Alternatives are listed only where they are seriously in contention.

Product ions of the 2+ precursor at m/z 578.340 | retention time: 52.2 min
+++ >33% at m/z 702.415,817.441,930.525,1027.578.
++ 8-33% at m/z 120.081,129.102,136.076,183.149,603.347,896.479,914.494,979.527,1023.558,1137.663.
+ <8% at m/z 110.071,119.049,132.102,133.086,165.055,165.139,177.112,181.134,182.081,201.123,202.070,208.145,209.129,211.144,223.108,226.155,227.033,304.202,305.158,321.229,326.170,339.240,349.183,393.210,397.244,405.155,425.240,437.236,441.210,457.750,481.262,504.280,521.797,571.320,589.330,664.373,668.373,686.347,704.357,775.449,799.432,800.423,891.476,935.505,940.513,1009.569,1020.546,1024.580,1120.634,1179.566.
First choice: KPIDVSRLDL
Estimated confidence: confident
Modifications: none
Monoisotopic mass: 1154.6659 Da
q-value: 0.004
Source protein: Aminoacyl tRNA synthase complex-interacting multifunctional protein 1 (AIMP1, Q12904)
Peak annotations: 1027.578 is y9, 817.441 is y7, 930.525 is y8, 702.415 is y6, 183.149 is int. PI-CO, 603.347 is y5, 326.170 is int. PID, 1024.580 is b9, 321.229 is b3-H2O, 211.144 is int. PI, 799.432 is y7-H2O, 132.102 is y1, 209.129 is b2-NH3, 226.155 is b2, 437.236 is b4-NH3, 668.373 is int. PIDVSR, 1009.569 is y9-H2O, 425.240 is int. PIDV, 504.280 is b9-NH3++, 339.240 is b3, 208.145 is b2-H2O

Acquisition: The specimen is from Homo sapiens. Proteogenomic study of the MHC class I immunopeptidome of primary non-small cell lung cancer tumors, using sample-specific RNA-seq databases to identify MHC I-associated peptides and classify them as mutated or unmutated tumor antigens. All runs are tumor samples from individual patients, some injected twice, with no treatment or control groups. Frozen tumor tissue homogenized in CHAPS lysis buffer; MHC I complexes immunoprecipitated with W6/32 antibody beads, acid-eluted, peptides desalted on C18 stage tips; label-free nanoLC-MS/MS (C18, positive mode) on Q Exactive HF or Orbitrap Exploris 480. The sample: material: lung tumor tissue; clinical group: non-small cell lung carcinoma; extract: MHC class I immunoprecipitation (W6/32), eluted peptides. The analysis was done without digesting the sample with a protease.